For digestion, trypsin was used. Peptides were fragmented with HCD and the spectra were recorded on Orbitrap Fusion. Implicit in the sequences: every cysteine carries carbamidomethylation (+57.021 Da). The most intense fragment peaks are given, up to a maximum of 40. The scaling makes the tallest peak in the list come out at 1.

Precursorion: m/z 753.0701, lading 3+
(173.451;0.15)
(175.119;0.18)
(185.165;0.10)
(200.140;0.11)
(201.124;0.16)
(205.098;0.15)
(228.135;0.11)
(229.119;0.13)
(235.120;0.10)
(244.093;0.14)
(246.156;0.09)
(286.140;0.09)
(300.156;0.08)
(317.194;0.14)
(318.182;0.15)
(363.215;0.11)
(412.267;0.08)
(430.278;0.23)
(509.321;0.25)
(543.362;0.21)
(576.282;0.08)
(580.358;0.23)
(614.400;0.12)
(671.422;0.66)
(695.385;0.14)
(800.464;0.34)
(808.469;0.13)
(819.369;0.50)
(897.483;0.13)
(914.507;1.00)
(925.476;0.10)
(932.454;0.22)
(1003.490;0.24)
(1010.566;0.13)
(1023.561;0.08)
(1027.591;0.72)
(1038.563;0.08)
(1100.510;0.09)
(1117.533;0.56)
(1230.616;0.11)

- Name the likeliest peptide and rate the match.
  KTSGMAGADLANILNEGAILAAR [0.85] or KTAGM(ox)AGADLANILNEGAILAAR [0.15]
Different peptides fit this precursor.

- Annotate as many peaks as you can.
  y1 (175.119), y2 (246.156), y3 (317.194), y4 (430.278), y5 (543.362), y6 (614.400), y7 (671.422), y8 (800.464), y9 (914.507), y10 (1027.591), b6 (576.282), b9 (819.369), b10 (932.454), b11 (1003.490), b12 (1117.533), b13 (1230.616), y4-H2O (412.267), y9-NH3 (897.483), y10-NH3 (1010.566), b3-NH3 (300.156), b12-NH3 (1100.510), internal NI-CO (200.140), internal DL-CO (201.124), internal NI (228.135), internal DL (229.119), internal NE (244.093)

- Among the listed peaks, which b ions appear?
  b6, b9, b10, b11, b12 and b13.

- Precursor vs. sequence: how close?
  Calc. m/z 753.0705, error -0.5 ppm.

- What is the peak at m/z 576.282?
  The peak at m/z 576.282 is assigned to b6, which represents the first 6 residues (KTSGMA), charge 1+.

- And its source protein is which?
  ATP-dependent zinc metalloprotease FtsH (hflB, D5RDE4), residues 472 to 494.